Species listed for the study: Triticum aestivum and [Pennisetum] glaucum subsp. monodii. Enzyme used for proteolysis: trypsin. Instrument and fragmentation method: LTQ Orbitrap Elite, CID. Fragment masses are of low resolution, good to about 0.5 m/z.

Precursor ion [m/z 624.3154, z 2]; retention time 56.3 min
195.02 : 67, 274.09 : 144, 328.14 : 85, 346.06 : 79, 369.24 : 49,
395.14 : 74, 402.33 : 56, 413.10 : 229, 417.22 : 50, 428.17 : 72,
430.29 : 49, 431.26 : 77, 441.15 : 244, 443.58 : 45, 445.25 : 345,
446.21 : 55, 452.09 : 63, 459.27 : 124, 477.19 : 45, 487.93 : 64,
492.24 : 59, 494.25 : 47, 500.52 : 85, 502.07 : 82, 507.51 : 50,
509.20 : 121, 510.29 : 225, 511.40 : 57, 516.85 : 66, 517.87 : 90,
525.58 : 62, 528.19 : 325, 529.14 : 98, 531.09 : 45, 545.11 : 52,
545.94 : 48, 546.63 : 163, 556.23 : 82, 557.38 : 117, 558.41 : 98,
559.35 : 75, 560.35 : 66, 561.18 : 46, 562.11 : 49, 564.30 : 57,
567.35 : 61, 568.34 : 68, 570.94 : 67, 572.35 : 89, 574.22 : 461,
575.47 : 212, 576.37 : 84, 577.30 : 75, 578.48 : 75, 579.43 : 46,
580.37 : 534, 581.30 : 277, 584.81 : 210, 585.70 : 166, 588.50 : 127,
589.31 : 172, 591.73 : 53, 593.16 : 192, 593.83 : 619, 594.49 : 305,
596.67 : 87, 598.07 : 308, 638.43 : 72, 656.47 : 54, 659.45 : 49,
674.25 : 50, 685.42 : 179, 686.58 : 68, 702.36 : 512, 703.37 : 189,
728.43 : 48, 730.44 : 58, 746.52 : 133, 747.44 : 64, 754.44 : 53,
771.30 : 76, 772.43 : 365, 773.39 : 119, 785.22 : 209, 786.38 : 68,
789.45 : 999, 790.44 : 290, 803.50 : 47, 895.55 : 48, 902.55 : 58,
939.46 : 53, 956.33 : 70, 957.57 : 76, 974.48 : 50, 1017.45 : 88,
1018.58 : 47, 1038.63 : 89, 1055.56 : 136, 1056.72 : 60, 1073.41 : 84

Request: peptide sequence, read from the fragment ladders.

A neutral mass of 1246.616 Da follows from the precursor at m/z 624.3154 with charge 2+.

y series | from C-terminus | start H2O + H+ (19.018):
y2 274.09: +255.07 = a gap (could be R + V, in either order)
y(n) 445.25: +171.16 = a gap (could be G + N, in either order)
y(n) 574.22: +128.97 = E
y(n) 702.36: +128.14 = K/Q
y(n) 789.45: +87.09 = S
y(n) 902.55: +113.10 = L/I
y(n) 1017.45: +114.90 = D
From the last y ion to the whole peptide (MH+): 230.17 = a gap (could be D + D, or E + T, or M + V, in either order)

b ladder from the N-terminus, baseline proton = 1.007:
b(n) 346.06: +345.05 = an unread stretch
b(n) 459.27: +113.21 = L/I
b(n) 674.25: +214.98 = a gap (could be K/Q + S, or N + T, in either order)
b(n) 803.50: +129.25 = E
b(n) 974.48: +170.98 = a gap (could be G + N, in either order)
b(n) 1073.41: +98.93 = V
From the last b ion up to MH+ less water: 156.20 = R

That gives [230.17 Da]DLS(K/Q)E[170.98 Da]VR; these steps do not settle the rest. Mass does not tell L from I, so L stands for either.

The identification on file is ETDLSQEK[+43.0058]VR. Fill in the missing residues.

230.17: ET, 230.090 by calculation
170.98: K[+43.0058], 171.101 by calculation
Calculated mass 1246.615 Da; observed 1246.616 Da.

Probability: 0.90
Fragment matches: 789.45 is y6, 702.36 is y5, 574.22 is y4, 445.25 is y3, 790.44 is y6 M+1, 441.15 is b4-H2O, 785.22 is b7-H2O, 703.37 is y5 M+1, 685.42 is y5-NH3, 274.09 is y2, 1055.56 is b9-H2O, 459.27 is b4, 509.20 is y8^2+, 1017.45 is y8, 328.14 is b3-H2O, 1073.41 is b9, 556.23 is y4-H2O, 346.06 is b3, 431.26 is a4, 771.30 is y6-H2O, 956.33 is b8-H2O, 686.58 is y5-NH3 M+1, 1056.72 is b9-H2O M+1, 902.55 is y7, 446.21 is y3 M+1, 674.25 is b6, 974.48 is b8, 803.50 is b7, 1018.58 is y8 M+1